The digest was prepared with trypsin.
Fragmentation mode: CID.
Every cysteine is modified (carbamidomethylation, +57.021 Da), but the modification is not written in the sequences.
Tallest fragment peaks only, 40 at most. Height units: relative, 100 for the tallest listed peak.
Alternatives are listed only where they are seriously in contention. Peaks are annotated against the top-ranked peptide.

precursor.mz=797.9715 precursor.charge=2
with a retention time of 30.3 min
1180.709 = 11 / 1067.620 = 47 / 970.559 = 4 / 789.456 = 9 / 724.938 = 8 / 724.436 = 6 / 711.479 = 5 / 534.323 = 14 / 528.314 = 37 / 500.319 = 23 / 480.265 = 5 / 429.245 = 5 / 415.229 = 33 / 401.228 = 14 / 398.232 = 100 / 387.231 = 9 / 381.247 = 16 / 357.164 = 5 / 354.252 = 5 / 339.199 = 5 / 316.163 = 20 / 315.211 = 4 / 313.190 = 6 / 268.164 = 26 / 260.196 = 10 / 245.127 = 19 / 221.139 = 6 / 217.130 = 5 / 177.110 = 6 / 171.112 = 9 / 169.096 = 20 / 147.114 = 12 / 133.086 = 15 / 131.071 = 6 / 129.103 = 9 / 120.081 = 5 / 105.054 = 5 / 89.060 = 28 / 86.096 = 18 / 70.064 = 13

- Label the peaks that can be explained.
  {"1067.620": "y9", "528.314": "b5", "415.229": "b4", "268.164": "int(PAV)", "500.319": "a5", "169.096": "int(PA)", "316.163": "b3", "245.127": "b2", "86.096": "immonium L/I", "381.247": "int(PAVL)", "534.323": "y9++", "70.064": "immonium P", "147.114": "y1", "1180.709": "y10", "260.196": "y2", "789.456": "prec-NH3++", "171.112": "int(AV)", "129.103": "y1-H2O", "724.938": "y13++ iso1", "724.436": "y13++", "217.130": "a2", "711.479": "y6", "339.199": "int(LPQ)", "120.081": "immonium F", "970.559": "y8"}

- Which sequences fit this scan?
  1) FPAVLPQMPLQLIK | 0.99